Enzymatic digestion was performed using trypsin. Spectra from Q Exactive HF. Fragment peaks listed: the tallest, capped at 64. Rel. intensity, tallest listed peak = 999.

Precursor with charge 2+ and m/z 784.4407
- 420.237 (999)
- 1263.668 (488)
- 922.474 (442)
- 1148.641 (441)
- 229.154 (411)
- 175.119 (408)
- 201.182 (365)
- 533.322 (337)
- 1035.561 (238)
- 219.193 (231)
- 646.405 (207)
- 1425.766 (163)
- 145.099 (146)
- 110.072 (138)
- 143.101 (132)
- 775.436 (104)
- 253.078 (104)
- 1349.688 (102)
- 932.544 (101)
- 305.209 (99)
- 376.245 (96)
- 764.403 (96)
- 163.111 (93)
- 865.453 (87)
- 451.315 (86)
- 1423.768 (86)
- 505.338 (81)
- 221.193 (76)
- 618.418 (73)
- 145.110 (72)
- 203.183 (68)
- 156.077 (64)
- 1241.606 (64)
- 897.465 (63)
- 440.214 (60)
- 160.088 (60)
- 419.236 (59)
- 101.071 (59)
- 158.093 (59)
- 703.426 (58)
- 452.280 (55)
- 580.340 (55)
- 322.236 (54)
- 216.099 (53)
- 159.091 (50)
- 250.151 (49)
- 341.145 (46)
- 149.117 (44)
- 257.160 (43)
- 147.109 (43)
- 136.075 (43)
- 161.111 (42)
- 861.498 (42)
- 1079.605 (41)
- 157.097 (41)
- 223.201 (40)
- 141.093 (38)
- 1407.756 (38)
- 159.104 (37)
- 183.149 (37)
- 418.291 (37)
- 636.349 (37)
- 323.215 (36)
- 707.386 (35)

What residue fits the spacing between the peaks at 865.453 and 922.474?
For a gap of 57.021, the match is glycine (G), with residue mass 57.021.

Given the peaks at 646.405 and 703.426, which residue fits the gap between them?
The difference is 57.021, which corresponds to glycine (G), residue mass 57.021.

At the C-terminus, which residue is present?
Arginine (R)

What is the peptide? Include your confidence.
[iTRAQ8plex]-DLLGTGAFSQVR
Reliability: 0.99
Other candidates: none

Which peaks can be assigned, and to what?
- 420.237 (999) b1
- 1263.668 (488) unassigned
- 922.474 (442) y9
- 1148.641 (441) y11
- 229.154 (411) unassigned
- 175.119 (408) y1
- 201.182 (365) unassigned
- 533.322 (337) b2
- 1035.561 (238) y10
- 219.193 (231) unassigned
- 646.405 (207) b3
- 1425.766 (163) unassigned
- 145.099 (146) unassigned
- 110.072 (138) unassigned
- 143.101 (132) unassigned
- 775.436 (104) prec-H2O(2+)
- 253.078 (104) unassigned
- 1349.688 (102) unassigned
- 932.544 (101) b7
- 305.209 (99) unassigned
- 376.245 (96) unassigned
- 764.403 (96) y7
- 163.111 (93) unassigned
- 865.453 (87) y8
- 451.315 (86) unassigned
- 1423.768 (86) unassigned
- 505.338 (81) a2
- 221.193 (76) unassigned
- 618.418 (73) a3
- 145.110 (72) unassigned
- 203.183 (68) unassigned
- 156.077 (64) unassigned
- 1241.606 (64) unassigned
- 897.465 (63) unassigned
- 440.214 (60) unassigned
- 160.088 (60) unassigned
- 419.236 (59) unassigned
- 101.071 (59) immonium Q
- 158.093 (59) y1-NH3
- 703.426 (58) b4
- 452.280 (55) unassigned
- 580.340 (55) unassigned
- 322.236 (54) unassigned
- 216.099 (53) internal-SQ
- 159.091 (50) unassigned
- 250.151 (49) unassigned
- 341.145 (46) unassigned
- 149.117 (44) unassigned
- 257.160 (43) y2-NH3
- 147.109 (43) unassigned
- 136.075 (43) unassigned
- 161.111 (42) unassigned
- 861.498 (42) b6
- 1079.605 (41) b8
- 157.097 (41) unassigned
- 223.201 (40) unassigned
- 141.093 (38) unassigned
- 1407.756 (38) unassigned
- 159.104 (37) unassigned
- 183.149 (37) unassigned
- 418.291 (37) unassigned
- 636.349 (37) y5
- 323.215 (36) unassigned
- 707.386 (35) y6

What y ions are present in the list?
y1, y5, y6, y7, y8, y9, y10 and y11.

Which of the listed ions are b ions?
b1, b2, b3, b4, b6, b7 and b8.

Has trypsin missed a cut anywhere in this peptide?
No site was missed.